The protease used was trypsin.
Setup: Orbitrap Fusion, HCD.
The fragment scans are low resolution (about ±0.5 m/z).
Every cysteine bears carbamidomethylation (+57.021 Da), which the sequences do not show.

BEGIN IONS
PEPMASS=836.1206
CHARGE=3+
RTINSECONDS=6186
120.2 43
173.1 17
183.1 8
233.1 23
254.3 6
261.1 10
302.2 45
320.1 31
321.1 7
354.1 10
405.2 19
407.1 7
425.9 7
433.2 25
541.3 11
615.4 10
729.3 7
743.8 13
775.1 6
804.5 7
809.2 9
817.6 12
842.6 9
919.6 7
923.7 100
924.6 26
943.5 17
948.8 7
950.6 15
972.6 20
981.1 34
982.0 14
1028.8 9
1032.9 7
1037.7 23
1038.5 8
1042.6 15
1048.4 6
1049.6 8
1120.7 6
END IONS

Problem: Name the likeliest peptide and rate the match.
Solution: ATFIIDPDNVIQHVTINGLNVGR
Assignment confidence: confident, 99%

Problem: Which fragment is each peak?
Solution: imm. F 120.2; b2 173.1; b3-H2O 302.2; b3 320.1; a4 405.2; b4 433.2; y5-NH3 541.3; y6 615.4; y7 729.3; y15++ 817.6; y8 842.6; y17++ 923.7; y9 943.5; y18++ 981.1; y19-H2O++ 1028.8; y19++ 1037.7; y10 1042.6

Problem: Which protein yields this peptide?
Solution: Alkyl hydroperoxide reductase C (N4G62_00540, A0ABU5LKP4, Sphingomonas sanguinis), residues 125 to 147 (other genes whose proteins hold it: 2).

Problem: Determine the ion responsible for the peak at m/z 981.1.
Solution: m/z 981.1 = y18++; the last 18 residues (DPDNVIQHVTINGLNVGR), charge 2+.